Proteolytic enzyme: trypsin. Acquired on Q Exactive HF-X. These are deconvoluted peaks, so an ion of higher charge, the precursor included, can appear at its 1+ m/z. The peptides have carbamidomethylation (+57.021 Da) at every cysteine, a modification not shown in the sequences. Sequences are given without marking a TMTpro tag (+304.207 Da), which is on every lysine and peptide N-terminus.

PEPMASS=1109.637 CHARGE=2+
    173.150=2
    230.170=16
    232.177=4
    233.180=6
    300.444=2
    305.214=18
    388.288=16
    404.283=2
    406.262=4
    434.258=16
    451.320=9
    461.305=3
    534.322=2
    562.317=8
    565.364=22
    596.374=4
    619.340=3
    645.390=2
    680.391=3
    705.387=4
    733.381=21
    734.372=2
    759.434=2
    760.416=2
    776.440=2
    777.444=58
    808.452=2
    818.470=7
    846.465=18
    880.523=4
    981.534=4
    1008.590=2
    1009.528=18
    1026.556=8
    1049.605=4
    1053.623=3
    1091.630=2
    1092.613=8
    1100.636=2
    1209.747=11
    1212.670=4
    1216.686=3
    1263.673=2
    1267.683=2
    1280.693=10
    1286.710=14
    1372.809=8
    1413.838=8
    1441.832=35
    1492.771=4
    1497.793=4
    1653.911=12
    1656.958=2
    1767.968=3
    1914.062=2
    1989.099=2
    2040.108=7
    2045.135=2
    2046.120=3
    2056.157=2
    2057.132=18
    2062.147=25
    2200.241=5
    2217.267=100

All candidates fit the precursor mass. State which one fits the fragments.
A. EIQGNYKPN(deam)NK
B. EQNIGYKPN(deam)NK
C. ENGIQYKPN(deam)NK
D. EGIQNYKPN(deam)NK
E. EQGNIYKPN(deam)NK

E, sequence EQGNIYKPN(deam)NK.

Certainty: 0.99
Labelled peaks:
305.214	intact tag
406.262	a1+
434.258	b1+
451.320	y1+
534.322	a2+
562.317	b2+
565.364	y2+
596.374	int(YK)
619.340	b3+
645.390	int(KPN(deam))
680.391	y3+
705.387	a4+
733.381	b4+
759.434	y4-H2O+
760.416	y4-NH3+
777.444	y4+
808.452	int(YKPN(deam))
818.470	a5+
846.465	b5+
981.534	a6+
1009.528	b6+
1100.636	parent-H2O++
1209.747	y5+
1372.809	y6+
1413.838	a7+
1441.832	b7+
1653.911	b9+
1656.958	y9+
1767.968	b10+